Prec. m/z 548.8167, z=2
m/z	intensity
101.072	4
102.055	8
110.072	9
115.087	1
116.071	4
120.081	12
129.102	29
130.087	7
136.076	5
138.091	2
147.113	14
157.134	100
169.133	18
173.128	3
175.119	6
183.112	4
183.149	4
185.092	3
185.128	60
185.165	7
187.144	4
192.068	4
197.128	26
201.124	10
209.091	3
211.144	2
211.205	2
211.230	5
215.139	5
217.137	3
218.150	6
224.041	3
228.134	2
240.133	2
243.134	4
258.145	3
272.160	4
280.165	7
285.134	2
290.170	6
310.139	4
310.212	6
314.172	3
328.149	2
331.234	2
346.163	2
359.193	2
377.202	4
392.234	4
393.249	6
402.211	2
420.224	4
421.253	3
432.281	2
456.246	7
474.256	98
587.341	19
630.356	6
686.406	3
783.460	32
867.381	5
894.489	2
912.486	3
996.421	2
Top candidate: ALEPVIPSE(me)K (90%)
Mods: methylation on E9; Formula: C50H85N11O16; Monoisotopic mass: 1095.6176 Da; Backbone bonds with an ion: 8 of 9; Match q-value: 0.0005; Protein: Polyribonucleotide nucleotidyltransferase (pnp, P50849); Location: 411-420; Species: Bacillus subtilis; Order not fixed by the main ion series: A1-L2
Peak assignments:
| m/z | ion |
|---|---|
| 147.113 | y1 +K |
| 290.170 | y2 +E(me) |
| 377.202 | y3 +S |
| 474.256 | y4 +P |
| 587.341 | y5 +I |
| 686.406 | y6 +V |
| 783.460 | y7 +P |
| 392.234 | y7++ |
| 185.128 | b2 +AL |
| 314.172 | b3 +E |
| 129.102 | y1-H2O |
| 130.087 | y1-NH3 |
| 272.160 | y2-H2O |
| 359.193 | y3-H2O |
| 456.246 | y4-H2O |
| 894.489 | y8-H2O |
| 157.134 | a2 |
| 169.133 | int. PV-CO |
| 183.149 | int. IP-CO |
| 185.092 | int. PS |
| 197.128 | int. PV |
| 211.144 | int. IP |
| 215.139 | int. LE-CO |
| 243.134 | int. LE |
| 310.139 | int. PSE(me)-H2O |
| 310.212 | int. PVI |
| 328.149 | int. PSE(me) |
| 102.055 | E immonium |

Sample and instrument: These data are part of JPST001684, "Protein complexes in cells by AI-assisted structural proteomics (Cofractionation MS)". The material is from Bacillus subtilis subsp. subtilis str. 168. The sample: strain: 168. Digestion: trypsin. Acquired on Q Exactive.